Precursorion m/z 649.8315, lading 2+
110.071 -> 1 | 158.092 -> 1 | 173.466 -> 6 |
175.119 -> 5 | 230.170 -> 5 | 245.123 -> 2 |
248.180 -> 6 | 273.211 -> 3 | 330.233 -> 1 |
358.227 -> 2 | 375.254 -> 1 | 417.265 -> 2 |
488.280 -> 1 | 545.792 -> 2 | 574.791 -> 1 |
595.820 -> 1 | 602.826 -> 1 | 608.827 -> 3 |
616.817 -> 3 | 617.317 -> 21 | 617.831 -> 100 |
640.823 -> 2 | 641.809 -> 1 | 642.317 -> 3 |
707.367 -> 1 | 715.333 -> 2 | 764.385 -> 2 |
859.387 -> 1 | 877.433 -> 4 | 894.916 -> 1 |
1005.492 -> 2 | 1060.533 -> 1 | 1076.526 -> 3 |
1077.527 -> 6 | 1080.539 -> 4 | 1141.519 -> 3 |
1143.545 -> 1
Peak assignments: y1-NH3 at 158.092, y1 at 175.119, cleaved tag at 230.170, y2-NH3 at 245.123, a1 at 330.233, b1 at 358.227, a2 at 417.265, parent-CH4SO^2 at 617.831, parent-H2O^2 at 640.823, y7 at 707.367, y9-CH4SO at 877.433
Likeliest peptide: (+229.16)-QSM(+15.99)SLSSASR - 90%
Elemental formula: C48[13C]4H92N15[15N]O20S | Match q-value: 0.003 | Protein match: Uncharacterized protein (CTHT_0043130, G0SAQ6) | Measured neutral mass: 1297.648 Da

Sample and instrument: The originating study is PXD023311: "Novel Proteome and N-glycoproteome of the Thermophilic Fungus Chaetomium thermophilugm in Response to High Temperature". The sample was prepared from Thermochaetoides thermophila. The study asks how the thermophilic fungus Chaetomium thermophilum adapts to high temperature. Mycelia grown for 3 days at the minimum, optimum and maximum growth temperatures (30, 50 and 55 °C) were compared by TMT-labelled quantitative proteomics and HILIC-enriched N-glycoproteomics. Sample details: strain: CGMCC 3.17990; material: mycelium; medium: CCM medium; time: 3 days growth; temperature: 30, 50 and 55 °C mixed in one TMT set; fraction: 5. Proteins were cut into peptides with trypsin. How were the spectra acquired? On Q Exactive Plus, using HCD.